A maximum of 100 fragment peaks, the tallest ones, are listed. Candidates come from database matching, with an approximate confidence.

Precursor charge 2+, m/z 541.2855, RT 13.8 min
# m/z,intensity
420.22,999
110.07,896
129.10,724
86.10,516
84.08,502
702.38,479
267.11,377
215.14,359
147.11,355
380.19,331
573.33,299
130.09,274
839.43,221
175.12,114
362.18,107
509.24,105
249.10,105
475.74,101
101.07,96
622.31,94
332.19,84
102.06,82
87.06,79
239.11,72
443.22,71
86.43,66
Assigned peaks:
147.11 y1
332.19 y3
573.33 y5
702.38 y6
839.43 y7
420.22 y7^2+
380.19 b3
509.24 b4
622.31 b5
129.10 y1-H2O
130.09 y1-NH3
443.22 y4-NH3
475.74 y8-H2O^2+
362.18 b3-H2O
215.14 a2
239.11 internal EH-CO
249.10 internal EH-H2O
267.11 internal EH
84.08 imm K-NH3
86.10 imm L/I
87.06 imm N
101.07 imm Q
102.06 imm E
110.07 imm H
Assignment: LEHEIQNAK (0.99)
Molecular formula: C46H76N14O16
Precursor error: +0.1 ppm
Intensity explained: 98%
Species: Dreissena polymorpha
Observed mass: 1080.556 Da
Order not shown by the fragments: L1-E2, N7-A8

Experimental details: Species: Dreissena polymorpha. The protease used was trypsin. The spectra were recorded on Q Exactive.